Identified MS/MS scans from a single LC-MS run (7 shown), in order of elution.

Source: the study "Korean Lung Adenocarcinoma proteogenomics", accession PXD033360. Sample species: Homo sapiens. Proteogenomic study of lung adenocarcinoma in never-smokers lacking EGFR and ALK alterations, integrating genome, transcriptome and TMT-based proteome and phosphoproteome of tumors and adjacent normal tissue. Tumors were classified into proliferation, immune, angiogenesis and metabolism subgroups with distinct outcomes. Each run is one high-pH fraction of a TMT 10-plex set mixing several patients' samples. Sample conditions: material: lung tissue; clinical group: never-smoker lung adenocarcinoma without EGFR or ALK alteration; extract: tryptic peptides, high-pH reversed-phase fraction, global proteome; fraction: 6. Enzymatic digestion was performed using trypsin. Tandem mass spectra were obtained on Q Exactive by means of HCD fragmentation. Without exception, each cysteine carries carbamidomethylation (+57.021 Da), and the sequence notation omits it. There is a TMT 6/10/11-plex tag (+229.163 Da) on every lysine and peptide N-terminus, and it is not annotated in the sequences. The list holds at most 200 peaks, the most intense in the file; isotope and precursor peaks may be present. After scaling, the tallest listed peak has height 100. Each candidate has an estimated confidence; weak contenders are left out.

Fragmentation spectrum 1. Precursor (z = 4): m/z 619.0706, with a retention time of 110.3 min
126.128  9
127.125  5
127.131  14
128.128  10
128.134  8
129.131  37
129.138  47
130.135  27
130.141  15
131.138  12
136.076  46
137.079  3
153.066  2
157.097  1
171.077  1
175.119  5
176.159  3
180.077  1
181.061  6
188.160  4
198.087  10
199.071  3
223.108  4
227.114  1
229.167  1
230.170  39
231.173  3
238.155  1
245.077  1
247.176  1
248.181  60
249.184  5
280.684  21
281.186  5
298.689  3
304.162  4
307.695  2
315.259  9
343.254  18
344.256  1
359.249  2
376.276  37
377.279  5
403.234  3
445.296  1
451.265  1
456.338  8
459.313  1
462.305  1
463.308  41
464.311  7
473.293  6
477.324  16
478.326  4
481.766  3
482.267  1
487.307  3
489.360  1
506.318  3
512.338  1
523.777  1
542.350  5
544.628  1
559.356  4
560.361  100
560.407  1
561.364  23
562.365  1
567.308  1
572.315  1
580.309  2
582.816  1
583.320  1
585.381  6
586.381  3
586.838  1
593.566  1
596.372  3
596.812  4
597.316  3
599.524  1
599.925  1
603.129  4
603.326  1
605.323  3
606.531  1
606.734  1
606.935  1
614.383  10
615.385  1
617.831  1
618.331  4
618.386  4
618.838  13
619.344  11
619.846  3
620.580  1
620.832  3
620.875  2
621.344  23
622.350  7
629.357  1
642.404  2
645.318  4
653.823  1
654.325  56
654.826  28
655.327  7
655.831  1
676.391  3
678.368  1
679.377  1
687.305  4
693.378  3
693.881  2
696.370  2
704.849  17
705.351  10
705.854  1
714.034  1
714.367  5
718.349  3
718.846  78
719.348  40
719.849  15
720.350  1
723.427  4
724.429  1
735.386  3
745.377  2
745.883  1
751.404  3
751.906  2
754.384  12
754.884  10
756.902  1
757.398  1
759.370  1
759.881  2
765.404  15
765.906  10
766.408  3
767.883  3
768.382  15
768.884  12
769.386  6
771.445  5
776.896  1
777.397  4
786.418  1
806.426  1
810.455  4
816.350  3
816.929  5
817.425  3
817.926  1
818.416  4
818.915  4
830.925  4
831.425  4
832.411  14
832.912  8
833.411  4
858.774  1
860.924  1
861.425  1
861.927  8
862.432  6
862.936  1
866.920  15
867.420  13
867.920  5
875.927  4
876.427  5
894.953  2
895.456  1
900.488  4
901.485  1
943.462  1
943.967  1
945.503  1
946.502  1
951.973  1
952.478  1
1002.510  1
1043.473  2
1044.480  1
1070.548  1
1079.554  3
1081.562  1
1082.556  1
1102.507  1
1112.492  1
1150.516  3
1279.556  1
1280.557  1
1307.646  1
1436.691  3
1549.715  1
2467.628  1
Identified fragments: y1 +K (376.276), y2 +S (463.308), y3 +P (560.361), y3(2+) (280.684), y4 +Y (723.427), y5 +S (810.455), b1 +I (343.254), b2 +Y (506.318), b3 +D (621.344), b4 +G (678.368), b5 +G (735.386), b6 +A (806.426), b7(2+) +R (481.766), b9(2+) +TE (596.812), b10 +D (1307.646), b10(2+) (654.325), b11 +E (1436.691), b11(2+) (718.846), b12(2+) +V (768.382), b13(2+) +Q (832.411), b14(2+) +S (875.927), y1-NH3 (359.249), y2-H2O (445.296), y3-H2O (542.350), y13-NH3(2+) (861.425), b7-NH3 (945.503), b8-NH3(2+) (523.777), b10-H2O(2+) (645.318), b12-H2O(2+) (759.370), b14-H2O(2+) (866.920), a1 (315.259), int. ED (245.077), Imm-Y (136.076), cleaved tag (230.170), reporter ion (126.128), reporter ion (127.125), reporter ion (127.131), reporter ion (128.128), reporter ion (128.134), reporter ion (129.131), reporter ion (129.138), reporter ion (130.135), reporter ion (130.141), reporter ion (131.138), Imm-Y M+1 (137.079), cleaved tag M+1 (231.173), y3(2+) M+1 (281.186), b1 M+1 (344.256), y1 M+1 (377.279), y2 M+1 (464.311), b7(2+) M+1 (482.267), y3 M+1 (561.364), y3 M+2 (562.365), b9(2+) M+1 (597.316), b3 M+1 (622.350), b10(2+) M+1 (654.826), b10(2+) M+2 (655.327), b10(2+) M+3 (655.831), b11(2+) M+1 (719.348), b11(2+) M+2 (719.849), b11(2+) M+3 (720.350), y4 M+1 (724.429), b12(2+) M+1 (768.884), b12(2+) M+2 (769.386), b13(2+) M+1 (832.912), b13(2+) M+2 (833.411), b14-H2O(2+) M+1 (867.420), b14-H2O(2+) M+2 (867.920), b14(2+) M+1 (876.427)
Peptide call: IYDGGARTEDEVQSYPSK
Match probability: 0.99
Other candidates: none found

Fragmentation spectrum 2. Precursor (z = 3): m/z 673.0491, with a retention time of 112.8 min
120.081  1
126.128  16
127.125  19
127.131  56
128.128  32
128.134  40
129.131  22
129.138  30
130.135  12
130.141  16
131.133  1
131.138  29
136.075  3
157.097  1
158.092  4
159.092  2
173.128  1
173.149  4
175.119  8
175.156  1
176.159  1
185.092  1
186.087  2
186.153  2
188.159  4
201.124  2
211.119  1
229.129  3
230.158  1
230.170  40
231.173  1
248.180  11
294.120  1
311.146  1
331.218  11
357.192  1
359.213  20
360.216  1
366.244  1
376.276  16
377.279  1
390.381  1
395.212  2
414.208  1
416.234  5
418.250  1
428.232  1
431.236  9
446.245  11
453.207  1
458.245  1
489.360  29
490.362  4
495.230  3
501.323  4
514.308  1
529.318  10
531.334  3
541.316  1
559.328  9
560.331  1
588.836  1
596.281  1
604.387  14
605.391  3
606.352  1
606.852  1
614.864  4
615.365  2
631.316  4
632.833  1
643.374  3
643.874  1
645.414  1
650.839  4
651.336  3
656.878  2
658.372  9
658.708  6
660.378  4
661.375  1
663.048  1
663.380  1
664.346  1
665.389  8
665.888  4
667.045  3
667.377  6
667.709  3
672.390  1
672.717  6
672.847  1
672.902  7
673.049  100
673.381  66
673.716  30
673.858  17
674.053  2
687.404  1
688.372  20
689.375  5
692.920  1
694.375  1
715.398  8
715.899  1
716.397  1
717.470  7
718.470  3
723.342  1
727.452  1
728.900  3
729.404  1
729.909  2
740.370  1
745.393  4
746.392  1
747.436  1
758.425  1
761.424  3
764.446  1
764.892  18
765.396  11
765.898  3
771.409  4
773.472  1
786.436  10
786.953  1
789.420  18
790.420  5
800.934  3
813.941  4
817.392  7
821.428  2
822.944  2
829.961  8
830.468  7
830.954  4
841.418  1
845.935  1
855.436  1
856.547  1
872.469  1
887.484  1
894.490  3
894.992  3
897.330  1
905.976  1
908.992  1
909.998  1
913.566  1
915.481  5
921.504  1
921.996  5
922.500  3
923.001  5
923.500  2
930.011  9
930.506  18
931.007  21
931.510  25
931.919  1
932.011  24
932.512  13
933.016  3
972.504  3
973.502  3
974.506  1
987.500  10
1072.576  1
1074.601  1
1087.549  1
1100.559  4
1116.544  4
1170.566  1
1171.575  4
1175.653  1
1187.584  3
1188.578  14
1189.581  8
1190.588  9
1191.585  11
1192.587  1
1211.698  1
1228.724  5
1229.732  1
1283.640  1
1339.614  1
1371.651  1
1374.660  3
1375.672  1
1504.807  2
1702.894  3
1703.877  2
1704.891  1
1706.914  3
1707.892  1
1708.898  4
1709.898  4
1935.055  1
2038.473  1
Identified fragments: y1 +K (376.276), y2 +I (489.360), y3 +D (604.387), y4 +I (717.470), y9 (1228.724), y9(2+) (614.864), y10(2+) +T (665.389), y13(2+) +SLE (829.961), b1 +E (359.213), b2 +S (446.245), b3 +L (559.328), b4 +E (688.372), b5 +T (789.420), b7 +PS (973.502), b8 +N (1087.549), b10(2+) +GR (650.839), b12(2+) +ID (764.892), b13(2+) +I (821.428), y5-NH3 (856.547), y6-NH3 (913.566), y7-NH3(2+) (514.308), y9-NH3 (1211.698), y9-NH3(2+) (606.352), y10-NH3(2+) (656.878), b2-H2O (428.232), b3-H2O (541.316), b5-H2O (771.409), b10-NH3 (1283.640), a1 (331.218), a2 (418.250), a3 (531.334), a4 (660.378), a5 (761.424), parent-H2O(3+) (667.045), parent-NH3(3+) (667.377), parent(3+) (673.049), int. PS-CO (157.097), int. SL-CO (173.128), int. PS (185.092), int. SL (201.124), cleaved tag (230.170), reporter ion (126.128), reporter ion (127.125), reporter ion (127.131), reporter ion (128.128), reporter ion (128.134), reporter ion (129.131), reporter ion (129.138), reporter ion (130.135), reporter ion (130.141), reporter ion (131.133), reporter ion (131.138), cleaved tag M+1 (231.173), b1 M+1 (360.216), y1 M+1 (377.279), y2 M+1 (490.362), b3 M+1 (560.331), y3 M+1 (605.391), y9-NH3(2+) M+1 (606.852), y9(2+) M+1 (615.365), b10(2+) M+1 (651.336), a4 M+1 (661.375), y10(2+) M+1 (665.888), parent-NH3(3+) M+1 (667.709), parent(3+) M+1 (673.381), parent(3+) M+2 (673.716), parent(3+) M+3 (674.053), b4 M+1 (689.375), y4 M+1 (718.470), b12(2+) M+1 (765.396), b12(2+) M+2 (765.898), b5 M+1 (790.420), y13(2+) M+1 (830.468), b7 M+1 (974.506), y9 M+1 (1229.732)
Peptide call: ESLETPSNGRIDIK
Match probability: 0.99
Other candidates: none found

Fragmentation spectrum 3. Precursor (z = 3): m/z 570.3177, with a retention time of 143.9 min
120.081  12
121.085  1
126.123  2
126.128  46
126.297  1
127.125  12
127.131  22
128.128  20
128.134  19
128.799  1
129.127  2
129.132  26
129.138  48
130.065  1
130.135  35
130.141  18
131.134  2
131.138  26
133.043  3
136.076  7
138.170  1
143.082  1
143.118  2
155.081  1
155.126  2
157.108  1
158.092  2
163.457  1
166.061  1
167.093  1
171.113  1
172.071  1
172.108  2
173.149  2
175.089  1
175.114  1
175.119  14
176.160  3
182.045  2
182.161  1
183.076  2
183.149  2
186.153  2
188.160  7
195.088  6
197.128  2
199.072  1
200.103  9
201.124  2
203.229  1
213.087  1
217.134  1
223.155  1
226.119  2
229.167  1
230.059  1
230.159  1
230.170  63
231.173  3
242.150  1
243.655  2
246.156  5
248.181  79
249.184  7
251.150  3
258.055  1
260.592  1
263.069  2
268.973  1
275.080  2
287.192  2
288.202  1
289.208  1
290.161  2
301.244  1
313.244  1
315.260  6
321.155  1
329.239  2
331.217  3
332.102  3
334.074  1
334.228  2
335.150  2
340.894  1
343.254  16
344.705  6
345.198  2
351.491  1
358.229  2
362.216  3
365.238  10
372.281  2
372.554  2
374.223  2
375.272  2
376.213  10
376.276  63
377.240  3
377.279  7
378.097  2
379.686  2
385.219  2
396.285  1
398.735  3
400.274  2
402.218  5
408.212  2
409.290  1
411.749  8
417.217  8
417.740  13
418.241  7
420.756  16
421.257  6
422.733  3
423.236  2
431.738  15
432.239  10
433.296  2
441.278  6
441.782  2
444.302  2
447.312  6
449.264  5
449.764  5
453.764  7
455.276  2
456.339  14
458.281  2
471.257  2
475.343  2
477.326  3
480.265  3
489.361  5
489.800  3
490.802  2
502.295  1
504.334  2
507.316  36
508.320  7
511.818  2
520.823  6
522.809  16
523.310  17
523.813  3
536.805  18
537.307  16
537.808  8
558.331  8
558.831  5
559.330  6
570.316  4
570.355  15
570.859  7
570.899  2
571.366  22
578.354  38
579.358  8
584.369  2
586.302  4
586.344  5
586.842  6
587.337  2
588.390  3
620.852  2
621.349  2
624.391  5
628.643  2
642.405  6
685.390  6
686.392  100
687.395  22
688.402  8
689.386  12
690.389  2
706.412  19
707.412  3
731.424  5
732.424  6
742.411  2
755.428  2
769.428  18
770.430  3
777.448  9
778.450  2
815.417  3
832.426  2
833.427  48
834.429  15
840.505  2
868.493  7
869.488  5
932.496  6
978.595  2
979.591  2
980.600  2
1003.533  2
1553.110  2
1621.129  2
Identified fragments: y1 +K (376.276), y2 +M (507.316), y3 +A (578.354), y4 +Q (706.412), y5 +A (777.448), b1 +L (343.254), b2 +I (456.339), b4 +DD (686.392), b5 +M[+15.9949] (833.427), b6 +V (932.496), b7 +A (1003.533), y4-H2O (688.402), y4-NH3 (689.386), y4-NH3(2+) (345.198), b5-CH4SO (769.428), b5-H2O (815.417), b6-CH4SO (868.493), a1 (315.260), parent(3+) (570.316), int. DDM[+15.9949] (378.097), cleaved tag (230.170), reporter ion (126.123), reporter ion (126.128), reporter ion (127.125), reporter ion (127.131), reporter ion (128.128), reporter ion (128.134), reporter ion (129.127), reporter ion (129.132), reporter ion (129.138), reporter ion (130.135), reporter ion (130.141), reporter ion (131.134), reporter ion (131.138), cleaved tag M+1 (231.173), y1 M+1 (377.279), y2 M+1 (508.320), y3 M+1 (579.358), b4 M+1 (687.395), y4-NH3 M+1 (690.389), y4 M+1 (707.412), b5-CH4SO M+1 (770.430), y5 M+1 (778.450), b5 M+1 (834.429)
Peptide call: LIDDM[+15.9949]VAQAMK
Match probability: 0.99
Other candidates: none found

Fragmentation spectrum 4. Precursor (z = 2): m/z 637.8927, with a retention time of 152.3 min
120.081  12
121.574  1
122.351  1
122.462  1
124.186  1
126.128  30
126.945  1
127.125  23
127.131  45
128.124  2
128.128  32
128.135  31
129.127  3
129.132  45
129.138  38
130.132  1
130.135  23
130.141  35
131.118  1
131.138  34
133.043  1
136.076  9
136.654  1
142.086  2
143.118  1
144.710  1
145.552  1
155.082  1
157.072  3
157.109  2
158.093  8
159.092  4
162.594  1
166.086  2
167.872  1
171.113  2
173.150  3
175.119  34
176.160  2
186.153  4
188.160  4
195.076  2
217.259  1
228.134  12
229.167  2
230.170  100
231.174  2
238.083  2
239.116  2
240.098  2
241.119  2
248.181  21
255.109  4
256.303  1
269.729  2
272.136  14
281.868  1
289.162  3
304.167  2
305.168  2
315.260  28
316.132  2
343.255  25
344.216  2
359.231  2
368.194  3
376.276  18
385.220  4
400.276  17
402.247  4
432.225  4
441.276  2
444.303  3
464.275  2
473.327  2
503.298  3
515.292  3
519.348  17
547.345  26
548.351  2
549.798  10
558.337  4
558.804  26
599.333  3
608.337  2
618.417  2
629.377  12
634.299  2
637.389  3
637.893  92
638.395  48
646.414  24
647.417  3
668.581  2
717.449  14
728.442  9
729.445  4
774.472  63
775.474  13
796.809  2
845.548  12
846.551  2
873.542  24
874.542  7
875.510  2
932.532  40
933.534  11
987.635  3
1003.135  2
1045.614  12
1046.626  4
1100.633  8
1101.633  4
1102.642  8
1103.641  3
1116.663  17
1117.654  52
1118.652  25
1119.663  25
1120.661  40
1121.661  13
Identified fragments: y1 +R (175.119), y2 +N (289.162), y3 +I (402.247), y5 +GV (558.337), y6 +A (629.377), y7 +V (728.442), y8 +F (875.510), y9 +G (932.532), b1 +L (343.255), b2 +G (400.276), b3 +F (547.345), b4 +V (646.414), b5 +A (717.449), b6 +G (774.472), b7 +V (873.542), y1-H2O (157.109), y1-NH3 (158.093), y2-NH3 (272.136), y3-NH3 (385.220), a1 (315.260), a3 (519.348), a4 (618.417), a7 (845.548), parent(2+) (637.893), int. VA-CO (143.118), int. VA (171.113), int. IN (228.134), int. GFV (304.167), Imm-F (120.081), cleaved tag (230.170), reporter ion (126.128), reporter ion (127.125), reporter ion (127.131), reporter ion (128.124), reporter ion (128.128), reporter ion (128.135), reporter ion (129.127), reporter ion (129.132), reporter ion (129.138), reporter ion (130.132), reporter ion (130.135), reporter ion (130.141), reporter ion (131.138), cleaved tag M+1 (231.174), b3 M+1 (548.351), parent(2+) M+1 (638.395), b4 M+1 (647.417), y7 M+1 (729.445), b6 M+1 (775.474), a7 M+1 (846.551), b7 M+1 (874.542), y9 M+1 (933.534)
Peptide call: LGFVAGVINR
Match probability: 0.99
Other candidates: none found

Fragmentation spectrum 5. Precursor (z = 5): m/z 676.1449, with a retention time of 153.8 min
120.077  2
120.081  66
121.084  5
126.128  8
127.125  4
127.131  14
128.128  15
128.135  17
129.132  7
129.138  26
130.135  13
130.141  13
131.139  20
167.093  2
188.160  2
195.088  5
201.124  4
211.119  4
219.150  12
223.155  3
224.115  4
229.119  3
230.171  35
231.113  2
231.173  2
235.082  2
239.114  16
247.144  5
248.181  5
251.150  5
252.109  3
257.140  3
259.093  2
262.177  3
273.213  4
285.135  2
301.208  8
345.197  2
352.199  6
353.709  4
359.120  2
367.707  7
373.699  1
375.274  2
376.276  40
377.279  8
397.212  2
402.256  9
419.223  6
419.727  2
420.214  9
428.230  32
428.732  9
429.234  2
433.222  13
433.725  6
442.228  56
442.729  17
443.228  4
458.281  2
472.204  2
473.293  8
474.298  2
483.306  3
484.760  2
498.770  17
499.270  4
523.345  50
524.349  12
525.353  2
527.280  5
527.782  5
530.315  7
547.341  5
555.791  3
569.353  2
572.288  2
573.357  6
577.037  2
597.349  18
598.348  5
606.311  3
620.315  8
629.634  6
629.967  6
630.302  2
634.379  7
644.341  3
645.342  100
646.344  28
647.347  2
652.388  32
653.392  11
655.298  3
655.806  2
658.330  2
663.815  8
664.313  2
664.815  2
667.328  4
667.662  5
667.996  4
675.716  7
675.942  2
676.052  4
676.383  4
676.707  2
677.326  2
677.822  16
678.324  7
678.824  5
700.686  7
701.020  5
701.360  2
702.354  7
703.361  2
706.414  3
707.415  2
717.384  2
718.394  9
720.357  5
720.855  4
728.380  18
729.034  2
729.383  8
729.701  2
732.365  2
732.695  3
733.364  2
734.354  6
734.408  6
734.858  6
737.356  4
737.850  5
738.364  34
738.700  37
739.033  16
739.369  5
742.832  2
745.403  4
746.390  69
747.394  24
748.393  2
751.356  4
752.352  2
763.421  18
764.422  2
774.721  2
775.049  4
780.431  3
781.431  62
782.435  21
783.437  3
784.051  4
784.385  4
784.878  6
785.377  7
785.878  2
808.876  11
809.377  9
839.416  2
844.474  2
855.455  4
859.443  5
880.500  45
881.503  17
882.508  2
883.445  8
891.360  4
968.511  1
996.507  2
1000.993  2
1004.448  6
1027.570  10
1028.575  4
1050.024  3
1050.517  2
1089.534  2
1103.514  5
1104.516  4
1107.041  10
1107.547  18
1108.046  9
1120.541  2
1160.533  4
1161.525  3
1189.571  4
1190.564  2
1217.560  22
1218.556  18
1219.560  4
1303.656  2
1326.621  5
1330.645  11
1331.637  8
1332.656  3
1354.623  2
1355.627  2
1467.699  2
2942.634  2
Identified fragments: y1 +K (376.276), y2 +F (523.345), y2(2+) (262.177), y3 +E (652.388), y4 +E (781.431), y5 +V (880.500), y6 +F (1027.570), b1 +A (301.208), b2 +T (402.256), b3 +A (473.293), b4 +G (530.315), b5 +D (645.342), b6 +T (746.390), b7 +H (883.445), b7(2+) (442.228), b8(2+) +L (498.770), b9(2+) +G (527.280), b10(2+) +G (555.791), b11(2+) +E (620.315), b12(2+) +D (677.822), b13(2+) +F (751.356), b14(2+) +D (808.876), b16(3+) +NR (629.634), b17(3+) +L (667.328), b18(2+) +V (1050.024), b19(2+) +N (1107.041), b19(3+) (738.364), b20(3+) +H (784.051), y3-H2O (634.379), y4-H2O (763.421), b6-H2O (728.380), b7-H2O(2+) (433.222), a1 (273.213), a6 (718.394), a7 (855.455), int. VE-CO (201.124), int. TH-CO (211.119), int. FV-CO (219.150), int. HL-CO (223.155), int. NH-CO (224.115), int. VE (229.119), int. TH (239.114), int. FV (247.144), int. HL (251.150), int. NH (252.109), int. HF-CO (257.140), int. EE (259.093), int. HF (285.135), int. THL (352.199), int. GGED (359.120), int. NRLV (483.306), Imm-F (120.081), cleaved tag (230.171), reporter ion (126.128), reporter ion (127.125), reporter ion (127.131), reporter ion (128.128), reporter ion (128.135), reporter ion (129.132), reporter ion (129.138), reporter ion (130.135), reporter ion (130.141), reporter ion (131.139), Imm-F M+1 (121.084), cleaved tag M+1 (231.173), y1 M+1 (377.279), b7-H2O(2+) M+1 (433.725), b7(2+) M+1 (442.729), b7(2+) M+2 (443.228), b3 M+1 (474.298), b8(2+) M+1 (499.270), y2 M+1 (524.349), y2 M+2 (525.353), b9(2+) M+1 (527.782), b16(3+) M+1 (629.967), b16(3+) M+2 (630.302), b5 M+1 (646.344), b5 M+2 (647.347), y3 M+1 (653.392), b17(3+) M+1 (667.662), b17(3+) M+2 (667.996), b12(2+) M+1 (678.324), b12(2+) M+2 (678.824), b6-H2O M+1 (729.383), b19(3+) M+1 (738.700), b19(3+) M+2 (739.033), b19(3+) M+3 (739.369), b6 M+1 (747.394), b6 M+2 (748.393), y4-H2O M+1 (764.422), y4 M+1 (782.435), y4 M+2 (783.437), b20(3+) M+1 (784.385), b14(2+) M+1 (809.377), y5 M+1 (881.503), y5 M+2 (882.508), y6 M+1 (1028.575), b18(2+) M+1 (1050.517), b19(2+) M+1 (1107.547), b19(2+) M+2 (1108.046)
Peptide call: ATAGDTHLGGEDFDNRLVNHFVEEFK
Match probability: 0.99
Other candidates: none found

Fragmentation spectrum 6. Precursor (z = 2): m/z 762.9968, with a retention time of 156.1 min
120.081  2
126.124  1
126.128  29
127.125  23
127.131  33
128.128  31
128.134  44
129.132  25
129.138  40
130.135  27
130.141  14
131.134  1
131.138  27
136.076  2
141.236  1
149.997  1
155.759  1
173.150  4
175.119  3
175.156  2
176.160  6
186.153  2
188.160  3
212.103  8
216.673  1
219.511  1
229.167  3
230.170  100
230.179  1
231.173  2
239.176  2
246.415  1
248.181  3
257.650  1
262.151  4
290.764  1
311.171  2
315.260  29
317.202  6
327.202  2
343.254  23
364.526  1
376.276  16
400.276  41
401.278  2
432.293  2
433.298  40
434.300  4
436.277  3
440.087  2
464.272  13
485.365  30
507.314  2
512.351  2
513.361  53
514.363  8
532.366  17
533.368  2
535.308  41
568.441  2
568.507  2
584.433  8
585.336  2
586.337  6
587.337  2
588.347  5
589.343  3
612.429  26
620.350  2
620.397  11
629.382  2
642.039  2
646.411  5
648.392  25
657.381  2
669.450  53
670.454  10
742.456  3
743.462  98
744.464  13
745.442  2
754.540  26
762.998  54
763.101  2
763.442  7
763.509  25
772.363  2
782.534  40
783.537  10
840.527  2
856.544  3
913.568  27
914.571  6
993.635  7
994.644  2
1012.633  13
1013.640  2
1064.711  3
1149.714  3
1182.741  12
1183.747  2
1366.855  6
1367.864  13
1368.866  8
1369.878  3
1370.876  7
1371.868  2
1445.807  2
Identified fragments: y1 +K (376.276), y2 +G (433.298), y3 +V (532.366), y4 +N (646.411), y5 +P (743.462), y6 +L (856.544), y7 +G (913.568), y8 +V (1012.633), y10 +GI (1182.741), b1 +I (343.254), b2 +G (400.276), b3 +I (513.361), b4 +V (612.429), b5 +G (669.450), b6 +L (782.534), b8 +PN (993.635), b10 +VG (1149.714), y4-NH3 (629.382), a1 (315.260), a3 (485.365), a4 (584.433), a6 (754.540), parent(2+) (762.998), int. PN (212.103), int. PNV (311.171), int. GIVG (327.202), cleaved tag (230.170), reporter ion (126.124), reporter ion (126.128), reporter ion (127.125), reporter ion (127.131), reporter ion (128.128), reporter ion (128.134), reporter ion (129.132), reporter ion (129.138), reporter ion (130.135), reporter ion (130.141), reporter ion (131.134), reporter ion (131.138), cleaved tag M+1 (231.173), b2 M+1 (401.278), y2 M+1 (434.300), b3 M+1 (514.363), y3 M+1 (533.368), b5 M+1 (670.454), y5 M+1 (744.464), b6 M+1 (783.537), y7 M+1 (914.571), b8 M+1 (994.644), y8 M+1 (1013.640), y10 M+1 (1183.747)
Peptide call: IGIVGLPNVGK
Match probability: 0.99
Other candidates: none found

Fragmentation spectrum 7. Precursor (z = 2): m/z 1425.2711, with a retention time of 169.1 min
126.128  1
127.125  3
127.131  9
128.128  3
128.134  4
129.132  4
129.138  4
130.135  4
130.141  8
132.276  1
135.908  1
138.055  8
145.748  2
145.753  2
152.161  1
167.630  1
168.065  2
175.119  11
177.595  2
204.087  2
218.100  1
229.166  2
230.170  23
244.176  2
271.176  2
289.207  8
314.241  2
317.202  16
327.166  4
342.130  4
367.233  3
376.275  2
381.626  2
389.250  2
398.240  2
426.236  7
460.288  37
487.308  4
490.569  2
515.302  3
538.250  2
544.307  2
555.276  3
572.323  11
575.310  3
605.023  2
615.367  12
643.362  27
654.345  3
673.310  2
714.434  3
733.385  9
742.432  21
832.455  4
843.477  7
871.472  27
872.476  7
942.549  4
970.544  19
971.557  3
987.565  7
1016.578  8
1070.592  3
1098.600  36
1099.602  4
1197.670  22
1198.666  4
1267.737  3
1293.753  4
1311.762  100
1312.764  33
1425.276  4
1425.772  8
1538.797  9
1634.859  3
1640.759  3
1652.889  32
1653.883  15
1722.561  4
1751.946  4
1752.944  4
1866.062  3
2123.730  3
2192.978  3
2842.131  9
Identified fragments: y1 +R (175.119), y3 +TL (389.250), y4 +A (460.288), y5 +D (575.310), y7 +GT (733.385), y8 +V (832.455), y10 +AL (1016.578), y13 +PVV (1311.762), y16 +PED (1652.889), y17 +V (1751.946), b1 +S (317.202), b3 +PT (515.302), b4 +G (572.323), b5 +A (643.362), b6 +V (742.432), b7 +E (871.472), b8 +V (970.544), b9 +Q (1098.600), b10 +V (1197.670), b13 +PED (1538.797), y2-NH3 (271.176), y13-H2O (1293.753), y16-H2O (1634.859), a1 (289.207), a3 (487.308), a5 (615.367), a6 (714.434), a7 (843.477), a8 (942.549), parent(2+) (1425.276), int. PTGA (327.166), int. PED (342.130), int. PVVA (367.233), int. PTGAV (426.236), int. PEDPV (538.250), int. PTGAVE (555.276), cleaved tag (230.170), reporter ion (126.128), reporter ion (127.125), reporter ion (127.131), reporter ion (128.128), reporter ion (128.134), reporter ion (129.132), reporter ion (129.138), reporter ion (130.135), reporter ion (130.141), b7 M+1 (872.476), b9 M+1 (1099.602), b10 M+1 (1198.666), y13 M+1 (1312.764), parent(2+) M+1 (1425.772), y16 M+1 (1653.883), y17 M+1 (1752.944)
Peptide call: SPTGAVEVQVPEDPVVALVGTDATLR
Match probability: 0.99
Other candidates: none found